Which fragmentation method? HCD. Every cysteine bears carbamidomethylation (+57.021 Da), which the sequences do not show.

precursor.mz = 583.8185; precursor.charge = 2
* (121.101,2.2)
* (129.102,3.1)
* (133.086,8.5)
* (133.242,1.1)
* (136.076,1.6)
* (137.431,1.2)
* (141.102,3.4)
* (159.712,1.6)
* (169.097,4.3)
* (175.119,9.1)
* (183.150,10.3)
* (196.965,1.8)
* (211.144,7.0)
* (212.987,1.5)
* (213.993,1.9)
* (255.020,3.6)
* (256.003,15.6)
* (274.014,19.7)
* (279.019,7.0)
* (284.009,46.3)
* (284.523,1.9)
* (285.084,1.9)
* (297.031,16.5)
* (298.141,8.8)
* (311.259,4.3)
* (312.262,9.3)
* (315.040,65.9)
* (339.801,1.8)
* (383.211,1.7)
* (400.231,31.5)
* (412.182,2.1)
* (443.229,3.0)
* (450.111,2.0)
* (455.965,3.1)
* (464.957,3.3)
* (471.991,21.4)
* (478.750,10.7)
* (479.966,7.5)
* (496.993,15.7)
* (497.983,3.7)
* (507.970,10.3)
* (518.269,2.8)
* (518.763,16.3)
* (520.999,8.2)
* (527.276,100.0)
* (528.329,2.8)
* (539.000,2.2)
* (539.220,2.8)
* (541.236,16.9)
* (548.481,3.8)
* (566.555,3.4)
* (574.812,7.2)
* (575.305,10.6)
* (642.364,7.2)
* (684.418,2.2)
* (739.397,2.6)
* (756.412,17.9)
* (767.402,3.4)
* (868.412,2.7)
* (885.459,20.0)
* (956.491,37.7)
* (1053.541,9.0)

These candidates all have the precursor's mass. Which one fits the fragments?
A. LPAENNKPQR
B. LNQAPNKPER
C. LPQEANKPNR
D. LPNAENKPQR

A, which is LPAENNKPQR. A count of matched b and y ions gives 13 for A, 3 for B, 6 for C and 10 for D.

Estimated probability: 99%
Annotation: 175.119 (y1+); 400.231 (y3+); 528.329 (y4+); 642.364 (y5+); 756.412 (y6+); 885.459 (y7+); 443.229 (y7++); 956.491 (y8+); 478.750 (y8++); 1053.541 (y9+); 527.276 (y9++); 211.144 (b2+); 767.402 (b7+); 518.269 (y9-H2O++); 518.763 (y9-NH3++); 183.150 (a2+); 574.812 (parent-H2O++); 575.305 (parent-NH3++); 141.102 (internal PA-CO); 169.097 (internal PA); 298.141 (internal PAE); 412.182 (internal PAEN)